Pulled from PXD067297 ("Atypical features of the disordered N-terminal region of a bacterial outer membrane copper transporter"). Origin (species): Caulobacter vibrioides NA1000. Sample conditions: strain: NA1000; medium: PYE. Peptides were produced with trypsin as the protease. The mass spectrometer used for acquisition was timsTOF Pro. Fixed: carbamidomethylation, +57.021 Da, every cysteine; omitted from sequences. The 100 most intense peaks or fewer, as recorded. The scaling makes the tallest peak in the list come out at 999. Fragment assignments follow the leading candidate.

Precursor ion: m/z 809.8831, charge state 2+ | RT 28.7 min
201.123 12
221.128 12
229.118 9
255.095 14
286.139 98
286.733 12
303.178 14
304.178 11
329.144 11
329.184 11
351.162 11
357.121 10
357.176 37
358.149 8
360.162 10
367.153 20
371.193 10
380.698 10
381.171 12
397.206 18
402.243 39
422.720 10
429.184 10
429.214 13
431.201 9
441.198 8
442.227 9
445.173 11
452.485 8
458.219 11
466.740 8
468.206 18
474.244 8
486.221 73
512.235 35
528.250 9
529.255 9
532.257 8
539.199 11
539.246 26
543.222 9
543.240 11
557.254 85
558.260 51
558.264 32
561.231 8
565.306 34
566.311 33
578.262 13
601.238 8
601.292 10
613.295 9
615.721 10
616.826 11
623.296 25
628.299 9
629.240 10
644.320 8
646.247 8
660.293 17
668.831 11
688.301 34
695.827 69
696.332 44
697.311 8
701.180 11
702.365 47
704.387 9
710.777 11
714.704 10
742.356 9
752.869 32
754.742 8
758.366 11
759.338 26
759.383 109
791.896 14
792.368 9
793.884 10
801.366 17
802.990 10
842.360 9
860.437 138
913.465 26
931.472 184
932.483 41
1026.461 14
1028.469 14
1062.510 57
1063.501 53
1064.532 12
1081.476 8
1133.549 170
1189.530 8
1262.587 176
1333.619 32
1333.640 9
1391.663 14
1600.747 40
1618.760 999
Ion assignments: 303.178 = y2; 402.243 = y3; 565.306 = y4; 702.365 = y5; 759.383 = y6; 860.437 = y7; 931.472 = y8; 1062.510 = y9; 1133.549 = y10; 1262.587 = y11; 1333.619 = y12; 695.827 = y13^2; 229.118 = b2; 286.139 = b3; 357.176 = b4; 486.221 = b5; 557.254 = b6; 688.301 = b7; 759.338 = b8; 742.356 = y6-NH3; 913.465 = y8-H2O; 558.264 = y10-H2O^2; 468.206 = b5-H2O; 539.246 = b6-H2O; 842.360 = b9-H2O; 201.123 = a2; 458.219 = a5; 801.366 = p-NH3^2; 1618.760 = p; 329.144 = GAEA internal; 358.149 = GHY internal; 371.193 = LGAE internal; 558.260 = b6+i; 696.332 = y13^2+i; 932.483 = y8+i
Putative IDs:
1) DLGAEAMATGHYVQR - 99%
PTMs: none
Molecular formula: C68H107N21O23S
Mass error: -3.3 ppm
Share of listed intensity explained: 77%
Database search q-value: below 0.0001
Protein: tRNA-specific 2-thiouridylase MnmA (mnmA, P58074)
Protein's organism: Caulobacter vibrioides